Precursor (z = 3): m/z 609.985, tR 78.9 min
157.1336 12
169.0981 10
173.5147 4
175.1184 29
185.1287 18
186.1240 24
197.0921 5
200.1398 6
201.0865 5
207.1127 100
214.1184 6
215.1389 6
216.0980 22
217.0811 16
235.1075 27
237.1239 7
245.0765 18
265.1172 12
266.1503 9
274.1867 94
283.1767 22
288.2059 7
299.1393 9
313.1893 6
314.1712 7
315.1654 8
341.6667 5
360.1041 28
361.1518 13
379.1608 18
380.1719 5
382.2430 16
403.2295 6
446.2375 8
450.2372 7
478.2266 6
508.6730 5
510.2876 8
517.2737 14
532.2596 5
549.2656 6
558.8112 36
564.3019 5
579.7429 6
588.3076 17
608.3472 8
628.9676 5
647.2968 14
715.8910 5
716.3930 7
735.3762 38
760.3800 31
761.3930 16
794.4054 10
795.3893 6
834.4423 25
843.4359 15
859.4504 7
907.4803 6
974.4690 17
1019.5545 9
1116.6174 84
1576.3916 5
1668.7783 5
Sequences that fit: {"AYYTNVPK(+57.02)VFAAGDVR": "fairly high"}
Calculated mass: 1826.9315 Da; Residues whose order the peaks leave open: A1-Y2, T4-N5, G13-D14
Assignments: a2 at 207.11, y2 at 274.19, y10 at 1116.62, y7 at 735.38, y10²⁺ at 558.81, y1 at 175.12, b2 at 235.11, y8 at 834.44, internal NV-CO at 186.12, internal PK(+57.02) at 283.18, internal TN at 216.10, internal YTN at 379.16, y6 at 588.31, internal VPK(+57.02) at 382.24, y5 at 517.27, internal YTN-H2O at 361.15, internal YT at 265.12, y9 at 1019.55, y9²⁺ at 510.29, internal TNV at 315.17, y11²⁺ at 608.35, y4 at 446.24, internal YT-CO at 237.12, y13²⁺ iso1 at 716.39, internal NV at 214.12, internal YTNV at 478.23, y13²⁺ at 715.89

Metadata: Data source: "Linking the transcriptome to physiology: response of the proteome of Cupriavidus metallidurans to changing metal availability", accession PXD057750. Organism(s): Cupriavidus metallidurans CH34. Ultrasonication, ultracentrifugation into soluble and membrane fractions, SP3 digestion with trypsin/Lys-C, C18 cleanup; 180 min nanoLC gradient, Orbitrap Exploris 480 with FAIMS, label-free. Experimental condition: medium: Tris-buffered mineral salt medium with sodium gluconate. Digest: trypsin. The instrument was Orbitrap Exploris 480, and the fragmentation method was HCD.